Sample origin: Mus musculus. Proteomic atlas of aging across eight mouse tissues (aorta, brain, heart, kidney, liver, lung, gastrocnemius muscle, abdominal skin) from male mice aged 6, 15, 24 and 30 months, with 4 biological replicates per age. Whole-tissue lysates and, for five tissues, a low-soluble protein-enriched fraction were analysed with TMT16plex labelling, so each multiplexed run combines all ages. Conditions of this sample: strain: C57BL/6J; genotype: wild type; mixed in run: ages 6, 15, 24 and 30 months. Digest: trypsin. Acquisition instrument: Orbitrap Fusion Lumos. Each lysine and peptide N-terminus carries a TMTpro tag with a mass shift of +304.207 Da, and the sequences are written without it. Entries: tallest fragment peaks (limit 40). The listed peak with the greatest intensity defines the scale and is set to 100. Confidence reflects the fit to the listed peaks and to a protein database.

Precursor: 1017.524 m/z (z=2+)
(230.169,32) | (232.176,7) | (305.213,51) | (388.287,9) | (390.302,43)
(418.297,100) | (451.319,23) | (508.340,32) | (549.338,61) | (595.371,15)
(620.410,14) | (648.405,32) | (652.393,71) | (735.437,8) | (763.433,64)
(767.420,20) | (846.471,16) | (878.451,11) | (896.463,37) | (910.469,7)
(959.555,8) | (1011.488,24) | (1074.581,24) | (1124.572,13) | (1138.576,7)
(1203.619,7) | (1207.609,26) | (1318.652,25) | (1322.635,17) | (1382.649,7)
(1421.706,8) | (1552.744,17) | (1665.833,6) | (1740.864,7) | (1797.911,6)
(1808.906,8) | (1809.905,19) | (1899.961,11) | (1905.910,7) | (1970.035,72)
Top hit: IMVDM[+15.9949]LDEDGSGK
Certainty: 0.99
Other possibilities: none close
Molecular formula: C73[13C]14H146N16[15N]4O30S2
Calculated monoisotopic mass: 2033.0306 Da
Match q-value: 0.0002
From protein: Calpain-2 catalytic subunit (Capn2, O08529)
Stretches of unproven order: none
Fragment matches: 451.319 -> y1; 508.340 -> y2; 595.371 -> y3; 652.393 -> y4; 767.420 -> y5; 896.463 -> y6; 1011.488 -> y7; 1124.572 -> y8; 418.297 -> b1; 549.338 -> b2; 648.405 -> b3; 763.433 -> b4; 910.469 -> b5; 1138.576 -> b7; 1382.649 -> b9; 878.451 -> y6-H2O; 1207.609 -> y9-CH4SO; 1322.635 -> y10-CH4SO; 1421.706 -> y11-CH4SO; 1552.744 -> y12-CH4SO; 846.471 -> b5-CH4SO; 959.555 -> b6-CH4SO; 1074.581 -> b7-CH4SO; 1203.619 -> b8-CH4SO; 1318.652 -> b9-CH4SO; 390.302 -> a1; 620.410 -> a3; 735.437 -> a4; 305.213 -> whole tag